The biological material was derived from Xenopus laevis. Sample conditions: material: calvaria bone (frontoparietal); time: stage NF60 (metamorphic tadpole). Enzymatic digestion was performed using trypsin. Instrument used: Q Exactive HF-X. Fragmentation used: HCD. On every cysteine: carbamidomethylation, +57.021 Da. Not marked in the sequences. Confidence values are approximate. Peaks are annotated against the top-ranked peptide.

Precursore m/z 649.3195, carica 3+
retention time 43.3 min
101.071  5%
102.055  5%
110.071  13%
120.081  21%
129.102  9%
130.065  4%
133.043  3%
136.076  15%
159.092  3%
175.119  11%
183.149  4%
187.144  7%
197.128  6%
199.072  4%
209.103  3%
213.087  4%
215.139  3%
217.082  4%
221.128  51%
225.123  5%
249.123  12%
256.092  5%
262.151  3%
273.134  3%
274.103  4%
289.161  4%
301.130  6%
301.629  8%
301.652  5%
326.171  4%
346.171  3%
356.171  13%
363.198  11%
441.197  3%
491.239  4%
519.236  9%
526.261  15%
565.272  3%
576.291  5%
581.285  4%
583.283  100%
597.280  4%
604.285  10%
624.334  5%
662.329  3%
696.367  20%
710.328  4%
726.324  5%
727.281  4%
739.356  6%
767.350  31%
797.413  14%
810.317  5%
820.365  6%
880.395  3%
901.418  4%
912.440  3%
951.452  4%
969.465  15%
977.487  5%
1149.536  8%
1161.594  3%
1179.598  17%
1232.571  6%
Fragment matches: 175.119 is y1 +R; 262.151 is y2 +S; 363.198 is y3 +T; 526.261 is y4 +Y; 583.283 is y5 +G; 696.367 is y6 +L; 797.413 is y7 +T; 912.440 is y8 +D; 969.465 is y9 +G; 1179.598 is y11 +PI; 249.123 is b2 +TF; 604.285 is b5 +FAH; 767.350 is b6 +Y; 977.487 is b8 +PI; 1149.536 is b10 +GD; 346.171 is y3-NH3; 565.272 is y5-H2O; 951.452 is y9-H2O; 1161.594 is y11-H2O; 1232.571 is b11-H2O; 221.128 is a2; 576.291 is a5; 739.356 is a6; 187.144 is internal TL-CO; 197.128 is internal TL-H2O; 199.072 is internal DT-H2O; 209.103 is internal AH; 215.139 is internal TL; 217.082 is internal DT; 256.092 is internal GDT-H2O; 273.134 is internal HY-CO; 274.103 is internal GDT; 301.130 is internal HY; 356.171 is internal FAH; 519.236 is internal FAHY; 110.071 is H immonium; 120.081 is F immonium; 136.076 is Y immonium
Matches:
1. TFFAHYPIGDTLGYTSR (near certain, 99%)
Modifications: none | Formula: C91H128N22O26 | Error: -0.2 ppm | Backbone bonds with an ion: 12 of 16 | Protein match: LOC494788 protein (otos.S, Q63ZK3) | Taxon: Xenopus laevis | Measured neutral mass: 1944.937 Da | Order taken from the database: T1-F2, F3-H5, P7-I8